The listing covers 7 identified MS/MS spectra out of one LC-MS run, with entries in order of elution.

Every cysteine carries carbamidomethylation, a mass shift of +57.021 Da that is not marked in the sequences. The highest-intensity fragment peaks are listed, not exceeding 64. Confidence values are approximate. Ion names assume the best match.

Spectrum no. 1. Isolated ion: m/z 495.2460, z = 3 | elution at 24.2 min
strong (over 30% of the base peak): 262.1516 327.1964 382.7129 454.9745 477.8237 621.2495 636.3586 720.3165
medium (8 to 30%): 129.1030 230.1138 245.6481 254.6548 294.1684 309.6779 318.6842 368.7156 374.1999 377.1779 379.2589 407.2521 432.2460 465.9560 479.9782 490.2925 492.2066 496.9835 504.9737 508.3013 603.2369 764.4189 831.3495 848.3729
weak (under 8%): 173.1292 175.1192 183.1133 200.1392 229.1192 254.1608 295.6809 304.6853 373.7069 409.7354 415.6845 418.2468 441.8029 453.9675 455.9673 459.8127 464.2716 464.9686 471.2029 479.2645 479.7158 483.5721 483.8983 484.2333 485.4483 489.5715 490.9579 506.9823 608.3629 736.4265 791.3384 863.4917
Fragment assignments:
y1+ 175.1192
y2+ 262.1516
y3+ 377.1779
y4+ 492.2066
y5+ 621.2495
y6+ 720.3165
y7+ 848.3729
b2+ 294.1684
b3+ 407.2521
b4+ 508.3013
b4++ 254.6548
b5+ 636.3586
b5++ 318.6842
b6+ 764.4189
b6++ 382.7129
b7+ 863.4917
b7++ 432.2460
y5-H2O+ 603.2369
y7-NH3+ 831.3495
y7-H2O++ 415.6845
y8-H2O++ 479.7158
b4-H2O+ 490.2925
b4-H2O++ 245.6481
b5-H2O++ 309.6779
b6-H2O++ 373.7069
b6-NH3++ 374.1999
a3+ 379.2589
a5+ 608.3629
a6+ 736.4265
precursor-NH3+++ 489.5715
internal VE 229.1192
internal TQ 230.1138
Top hit: RHITQQVEDDSR, 0.99
From protein: Zinc finger and BTB domain-containing protein 46 (ZBTB46, Q86UZ6)
Residues: 280-291
Order not shown by the fragments: R1-H2

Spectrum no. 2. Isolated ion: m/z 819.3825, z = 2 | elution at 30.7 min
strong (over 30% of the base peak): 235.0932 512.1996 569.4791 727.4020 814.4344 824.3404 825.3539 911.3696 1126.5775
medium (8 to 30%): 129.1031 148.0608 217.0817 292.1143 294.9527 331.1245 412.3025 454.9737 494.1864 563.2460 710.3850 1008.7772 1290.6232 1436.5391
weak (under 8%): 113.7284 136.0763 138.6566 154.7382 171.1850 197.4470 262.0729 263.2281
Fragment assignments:
y1+ 148.0608
y2+ 235.0932
y3+ 292.1143
y5+ 512.1996
y8+ 824.3404
y9+ 911.3696
b6+ 727.4020
b7+ 814.4344
b10+ 1126.5775
y2-H2O+ 217.0817
y4-H2O+ 331.1245
y5-H2O+ 494.1864
immonium Y 136.0763
Top hit: IKEEQVSPSQYGGSE, 0.90
From protein: Zinc finger and BTB domain-containing protein 46 (ZBTB46, Q86UZ6)
Residues: 228-242
Order not shown by the fragments: I1-V6, P8-Q10, Y11-G12

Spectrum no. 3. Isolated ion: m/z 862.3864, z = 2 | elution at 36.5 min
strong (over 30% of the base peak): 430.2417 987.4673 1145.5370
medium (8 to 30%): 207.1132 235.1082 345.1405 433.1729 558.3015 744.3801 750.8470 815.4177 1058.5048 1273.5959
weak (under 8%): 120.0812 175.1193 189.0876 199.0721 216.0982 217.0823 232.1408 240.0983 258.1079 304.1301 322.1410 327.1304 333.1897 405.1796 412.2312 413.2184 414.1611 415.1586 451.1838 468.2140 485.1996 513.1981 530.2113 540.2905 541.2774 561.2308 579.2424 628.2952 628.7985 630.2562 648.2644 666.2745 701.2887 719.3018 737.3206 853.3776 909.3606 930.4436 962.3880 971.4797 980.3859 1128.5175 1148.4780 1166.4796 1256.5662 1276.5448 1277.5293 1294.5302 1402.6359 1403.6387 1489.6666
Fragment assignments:
y1+ 175.1193
y2+ 232.1408
y3+ 333.1897
y4+ 430.2417
y5+ 558.3015
y6+ 744.3801
y7+ 815.4177
y8+ 930.4436
y9+ 987.4673
y10+ 1058.5048
y11+ 1145.5370
y12+ 1273.5959
y13+ 1402.6359
y14+ 1489.6666
b2+ 235.1082
b3+ 322.1410
b4+ 451.1838
b5+ 579.2424
b6+ 666.2745
b9+ 909.3606
b11+ 1166.4796
b12+ 1294.5302
y4-H2O+ 412.2312
y4-NH3+ 413.2184
y5-H2O+ 540.2905
y5-NH3+ 541.2774
y11-NH3+ 1128.5175
y12-NH3+ 1256.5662
y12-H2O++ 628.2952
b3-H2O+ 304.1301
b4-H2O+ 433.1729
b5-H2O+ 561.2308
b6-H2O+ 648.2644
b7-H2O+ 719.3018
b10-H2O+ 962.3880
a2+ 207.1132
precursor-H2O++ 853.3776
internal SE-CO 189.0876
internal SE-H2O 199.0721
internal QS 216.0982
internal SE 217.0823
internal EQ-H2O 240.0983
internal EQ 258.1079
internal SEQ-H2O 327.1304
internal SEQ 345.1405
immonium F 120.0812
y12-H2O++ iso1 628.7985
y13+ iso1 1403.6387
Top hit: SFSEQSAGDAWQPTGR, 0.99
From protein: Zinc finger and BTB domain-containing protein 46 (ZBTB46, Q86UZ6)
Residues: 254-269
Order not shown by the fragments: S1-F2

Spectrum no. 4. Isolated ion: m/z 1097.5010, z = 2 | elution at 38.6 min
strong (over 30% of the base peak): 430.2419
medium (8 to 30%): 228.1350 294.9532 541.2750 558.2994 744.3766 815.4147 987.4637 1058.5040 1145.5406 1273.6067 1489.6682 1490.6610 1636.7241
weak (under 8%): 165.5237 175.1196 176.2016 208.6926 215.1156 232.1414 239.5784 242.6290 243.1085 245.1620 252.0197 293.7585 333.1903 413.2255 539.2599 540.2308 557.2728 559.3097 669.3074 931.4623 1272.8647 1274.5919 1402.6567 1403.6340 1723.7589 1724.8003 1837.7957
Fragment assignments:
y1+ 175.1196
y2+ 232.1414
y3+ 333.1903
y4+ 430.2419
y5+ 558.2994
y6+ 744.3766
y7+ 815.4147
y9+ 987.4637
y10+ 1058.5040
y11+ 1145.5406
y12+ 1273.6067
y13+ 1402.6567
y14+ 1489.6682
y15+ 1636.7241
y16+ 1723.7589
y17+ 1837.7957
b3+ 228.1350
b6+ 557.2728
y2-NH3+ 215.1156
y5-NH3+ 541.2750
b6-H2O+ 539.2599
b6-NH3+ 540.2308
internal QN 243.1085
y14+ iso1 1490.6610
Top hit: GAVQNSFSEQSAGDAWQPTGR picked at isotope +1, 0.90
From protein: Zinc finger and BTB domain-containing protein 46 (ZBTB46, Q86UZ6)
Residues: 249-269
Order not shown by the fragments: G1-V3, G13-D14

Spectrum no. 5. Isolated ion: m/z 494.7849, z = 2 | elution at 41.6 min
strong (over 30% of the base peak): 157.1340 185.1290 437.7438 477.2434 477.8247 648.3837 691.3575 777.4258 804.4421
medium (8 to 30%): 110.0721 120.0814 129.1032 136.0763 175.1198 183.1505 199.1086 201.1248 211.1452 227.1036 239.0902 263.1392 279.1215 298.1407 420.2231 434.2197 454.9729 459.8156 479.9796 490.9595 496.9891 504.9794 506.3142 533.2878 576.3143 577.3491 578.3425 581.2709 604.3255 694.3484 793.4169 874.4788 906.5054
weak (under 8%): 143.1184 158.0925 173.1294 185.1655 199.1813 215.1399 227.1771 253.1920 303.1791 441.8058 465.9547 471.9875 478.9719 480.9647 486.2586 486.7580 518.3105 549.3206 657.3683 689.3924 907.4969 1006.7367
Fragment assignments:
y1+ 175.1198
y3+ 303.1791
y4+ 434.2197
y5+ 533.2878
y6+ 604.3255
y7+ 691.3575
y8+ 804.4421
b2+ 185.1290
y1-NH3+ 158.0925
a2+ 157.1340
Top hit: ALISAVMAGR, 0.99
From protein: Zinc finger and BTB domain-containing protein 46 (ZBTB46, Q86UZ6)
Residues: 156-165
Order not shown by the fragments: A1-L2, A8-G9

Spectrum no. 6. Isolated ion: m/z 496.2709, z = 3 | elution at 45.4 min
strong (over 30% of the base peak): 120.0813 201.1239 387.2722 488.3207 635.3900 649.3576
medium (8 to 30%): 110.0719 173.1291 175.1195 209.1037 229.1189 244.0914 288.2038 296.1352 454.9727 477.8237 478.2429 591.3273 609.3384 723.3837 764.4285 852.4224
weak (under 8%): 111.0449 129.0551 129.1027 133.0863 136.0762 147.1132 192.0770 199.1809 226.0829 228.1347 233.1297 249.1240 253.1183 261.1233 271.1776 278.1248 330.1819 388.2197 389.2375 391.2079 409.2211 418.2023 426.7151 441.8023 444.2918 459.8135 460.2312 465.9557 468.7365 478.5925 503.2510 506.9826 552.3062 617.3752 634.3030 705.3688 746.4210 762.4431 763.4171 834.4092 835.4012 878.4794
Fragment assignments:
y1+ 175.1195
y2+ 288.2038
y3+ 387.2722
y4+ 488.3207
y5+ 635.3900
y6+ 764.4285
y7+ 878.4794
b2+ 209.1037
b3+ 296.1352
b4+ 409.2211
b6+ 609.3384
b7+ 723.3837
b8+ 852.4224
b8++ 426.7151
y2-NH3+ 271.1776
y5-H2O+ 617.3752
y6-H2O+ 746.4210
b3-H2O+ 278.1248
b4-H2O+ 391.2079
b5-H2O+ 478.2429
b6-H2O+ 591.3273
b7-H2O+ 705.3688
b8-H2O+ 834.4092
b8-NH3+ 835.4012
b8-NH3++ 418.2023
internal SL-CO 173.1291
internal SL 201.1239
internal NE-H2O 226.0829
internal LN 228.1347
internal NE 244.0914
internal FT 249.1240
immonium H 110.0719
immonium F 120.0813
Top hit: AHSLSLNEFTVIR, 0.99
From protein: Zinc finger and BTB domain-containing protein 46 (ZBTB46, Q86UZ6)
Residues: 403-415
Order not shown by the fragments: A1-H2, S5-L6

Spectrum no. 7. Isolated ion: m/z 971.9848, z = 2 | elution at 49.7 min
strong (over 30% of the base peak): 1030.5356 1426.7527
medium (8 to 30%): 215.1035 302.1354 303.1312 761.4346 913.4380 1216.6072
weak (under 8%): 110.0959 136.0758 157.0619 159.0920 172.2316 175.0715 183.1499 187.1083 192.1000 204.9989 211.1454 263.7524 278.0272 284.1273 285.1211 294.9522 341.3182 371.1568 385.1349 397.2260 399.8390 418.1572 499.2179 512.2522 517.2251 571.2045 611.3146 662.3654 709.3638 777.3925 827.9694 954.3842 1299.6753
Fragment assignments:
y6+ 662.3654
y7+ 761.4346
y10+ 1030.5356
y11+ 1216.6072
y13+ 1426.7527
b2+ 215.1035
b3+ 302.1354
b5+ 517.2251
b8+ 913.4380
b3-H2O+ 284.1273
b4-H2O+ 371.1568
b5-H2O+ 499.2179
a2+ 187.1083
internal SS-H2O 157.0619
internal SS 175.0715
internal PL-CO 183.1499
internal PL 211.1454
internal SSQ-H2O 285.1211
internal SSQ 303.1312
internal PLW 397.2260
immonium Y 136.0758
immonium W 159.0920
Top hit: DVSSQPLWPGDVGYGPLR, 0.90
From protein: Zinc finger and BTB domain-containing protein 46 (ZBTB46, Q86UZ6)
Residues: 210-227
Order not shown by the fragments: D1-V2, S4-Q5, P6-L7, P9-D11, G13-R18

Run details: The origin of the sample is Homo sapiens. The method of fragmentation was HCD.